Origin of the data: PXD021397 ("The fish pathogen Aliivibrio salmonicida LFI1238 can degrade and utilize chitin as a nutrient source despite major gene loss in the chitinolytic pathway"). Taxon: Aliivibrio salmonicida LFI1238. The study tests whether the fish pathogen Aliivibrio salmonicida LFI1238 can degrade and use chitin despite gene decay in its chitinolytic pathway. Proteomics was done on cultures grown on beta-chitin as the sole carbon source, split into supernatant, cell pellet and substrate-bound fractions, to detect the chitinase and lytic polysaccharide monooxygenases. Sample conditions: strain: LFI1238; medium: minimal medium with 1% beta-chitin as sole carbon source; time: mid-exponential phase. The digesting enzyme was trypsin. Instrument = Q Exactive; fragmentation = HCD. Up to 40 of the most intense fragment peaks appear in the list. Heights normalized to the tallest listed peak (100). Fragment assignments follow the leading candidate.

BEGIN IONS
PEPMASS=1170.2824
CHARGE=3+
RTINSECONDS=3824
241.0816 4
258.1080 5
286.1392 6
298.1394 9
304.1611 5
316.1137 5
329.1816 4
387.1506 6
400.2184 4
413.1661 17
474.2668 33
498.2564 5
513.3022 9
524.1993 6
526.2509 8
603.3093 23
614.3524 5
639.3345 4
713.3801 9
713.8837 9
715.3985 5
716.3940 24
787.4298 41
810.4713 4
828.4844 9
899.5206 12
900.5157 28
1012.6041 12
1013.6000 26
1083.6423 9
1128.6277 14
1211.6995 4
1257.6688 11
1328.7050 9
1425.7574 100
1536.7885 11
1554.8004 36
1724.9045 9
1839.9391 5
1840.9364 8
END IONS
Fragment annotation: {"258.1080": "internal QE", "286.1392": "internal LDG", "298.1394": "internal EPA", "304.1611": "y2", "316.1137": "internal AED", "329.1816": "b3", "387.1506": "internal QEE", "400.2184": "b4", "413.1661": "internal PAED", "474.2668": "y4", "513.3022": "b5", "526.2509": "internal PAEDL", "603.3093": "y5", "614.3524": "b6", "639.3345": "internal PAEDLL", "713.3801": "y13++", "713.8837": "y13++ isotope", "715.3985": "b7", "716.3940": "y6", "787.4298": "y7", "810.4713": "b8-H2O", "828.4844": "b8", "899.5206": "b9", "900.5157": "y8", "1012.6041": "b10", "1013.6000": "y9", "1083.6423": "b11", "1128.6277": "y10", "1211.6995": "b12", "1257.6688": "y11", "1328.7050": "y12", "1425.7574": "y13", "1536.7885": "y14-H2O", "1554.8004": "y14", "1724.9045": "y16", "1839.9391": "y17", "1840.9364": "y17 isotope"}
Proposed sequence: AKEALTTLALAQEESLDGIEPAEDLLALEGLER
Est. probability: 99%
Elemental formula: C152H254N38O56 | Calculated mass: 3507.8196 Da | Precursor mass error: +1.6 ppm | Cleavages seen: 24 of 32 | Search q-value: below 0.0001 | Protein match: Transcription termination/antitermination protein NusA (nusA, B6ENE1) | Residues: 410-442 | Organism: Aliivibrio salmonicida | Stretches of unproven order: A1-E3, E13-L16, G18-I19, G30-L31, E32-R33